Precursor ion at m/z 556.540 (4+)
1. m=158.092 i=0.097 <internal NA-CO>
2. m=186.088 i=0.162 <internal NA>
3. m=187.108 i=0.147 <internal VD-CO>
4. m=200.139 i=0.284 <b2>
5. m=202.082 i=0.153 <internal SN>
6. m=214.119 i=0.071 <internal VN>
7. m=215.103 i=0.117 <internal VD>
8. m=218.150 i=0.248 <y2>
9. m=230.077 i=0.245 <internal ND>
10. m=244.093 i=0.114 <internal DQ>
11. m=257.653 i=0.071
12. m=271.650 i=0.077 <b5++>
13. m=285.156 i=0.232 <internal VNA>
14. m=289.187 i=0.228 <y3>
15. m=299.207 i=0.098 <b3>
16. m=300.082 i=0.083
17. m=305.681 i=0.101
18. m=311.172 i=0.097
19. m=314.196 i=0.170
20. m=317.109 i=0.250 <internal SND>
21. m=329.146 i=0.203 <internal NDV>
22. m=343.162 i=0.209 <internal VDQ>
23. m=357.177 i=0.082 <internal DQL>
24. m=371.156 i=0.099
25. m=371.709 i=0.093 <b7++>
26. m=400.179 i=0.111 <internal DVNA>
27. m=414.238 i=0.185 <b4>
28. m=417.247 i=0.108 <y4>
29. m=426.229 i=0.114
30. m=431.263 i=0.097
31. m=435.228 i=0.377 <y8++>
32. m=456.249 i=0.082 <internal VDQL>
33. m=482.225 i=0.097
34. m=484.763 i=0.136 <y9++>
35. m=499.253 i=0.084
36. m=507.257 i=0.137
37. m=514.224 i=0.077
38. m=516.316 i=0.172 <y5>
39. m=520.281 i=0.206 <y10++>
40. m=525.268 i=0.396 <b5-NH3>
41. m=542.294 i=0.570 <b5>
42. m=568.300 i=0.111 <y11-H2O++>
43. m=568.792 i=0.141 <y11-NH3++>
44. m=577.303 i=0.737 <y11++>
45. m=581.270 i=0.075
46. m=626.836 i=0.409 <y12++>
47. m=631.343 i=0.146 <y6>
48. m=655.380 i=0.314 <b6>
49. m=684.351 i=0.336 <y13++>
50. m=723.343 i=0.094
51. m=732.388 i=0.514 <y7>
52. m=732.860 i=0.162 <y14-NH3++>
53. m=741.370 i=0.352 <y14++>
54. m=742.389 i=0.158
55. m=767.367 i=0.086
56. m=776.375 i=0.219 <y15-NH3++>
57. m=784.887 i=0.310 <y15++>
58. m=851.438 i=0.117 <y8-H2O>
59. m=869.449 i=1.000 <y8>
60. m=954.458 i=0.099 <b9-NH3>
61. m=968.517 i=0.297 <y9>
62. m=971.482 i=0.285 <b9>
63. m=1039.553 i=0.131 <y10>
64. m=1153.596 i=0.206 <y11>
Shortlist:
- AKVDQLSNDVNAVHTDVQAAK | very high, 99%
Elemental formula: C93H155N29O34; Calculated monoisotopic mass: 2222.1291 Da; Bond coverage: 18 of 20; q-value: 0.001; From protein: Major outer membrane lipoprotein Lpp (lpp, Q7N3U8); Protein positions: 39-59; Termini: one end was not made by the enzyme

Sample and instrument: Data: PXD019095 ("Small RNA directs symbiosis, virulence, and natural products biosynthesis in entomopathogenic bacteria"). The origin of the sample is Photorhabdus laumondii. Protease for the digest: trypsin. MS used: Q Exactive.